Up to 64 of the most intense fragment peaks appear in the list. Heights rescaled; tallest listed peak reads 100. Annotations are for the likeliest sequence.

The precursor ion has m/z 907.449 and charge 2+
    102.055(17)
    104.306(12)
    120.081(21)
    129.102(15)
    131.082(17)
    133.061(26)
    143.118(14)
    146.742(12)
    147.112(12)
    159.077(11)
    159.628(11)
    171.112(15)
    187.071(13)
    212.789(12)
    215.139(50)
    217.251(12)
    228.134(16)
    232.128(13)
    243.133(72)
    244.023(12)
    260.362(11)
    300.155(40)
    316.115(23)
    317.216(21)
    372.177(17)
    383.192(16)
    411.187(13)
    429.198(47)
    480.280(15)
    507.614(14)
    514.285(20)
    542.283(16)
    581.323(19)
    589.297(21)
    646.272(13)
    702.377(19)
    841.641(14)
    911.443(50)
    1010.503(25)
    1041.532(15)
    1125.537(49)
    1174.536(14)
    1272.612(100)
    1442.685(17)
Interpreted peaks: y1 +K 147.112 | y3 +GI 317.216 | y4 +Y 480.280 | y5 +T 581.323 | y8 +SNE 911.443 | y9 +V 1010.503 | y10 +D 1125.537 | y11 +F 1272.612 | b2 +IE 243.133 | b3 +E 372.177 | b4 +G 429.198 | b5 +I 542.283 | y1-18 129.102 | b4-18 411.187 | a2 215.139 | a5 514.285 | int(GI-28) 143.118 | int(EG-28) 159.077 | int(GI) 171.112 | int(EG) 187.071 | int(EGI) 300.155 | int(EEG) 316.115 | imm E 102.055 | imm F 120.081
Proposed peptide: IEEGIFDVSNETYGIK (0.99)
Modified residues: none | Calculated monoisotopic mass: 1812.8782 Da | Share of listed intensity explained: 70% | Bonds covered: 11 of 15 | Species: Physcomitrium patens | Observed mass: 1812.883 Da

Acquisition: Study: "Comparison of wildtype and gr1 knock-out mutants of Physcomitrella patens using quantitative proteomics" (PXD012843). The specimen is from Physcomitrium patens. Proteolysis was carried out with trypsin. How were the spectra acquired? On Q Exactive, using HCD.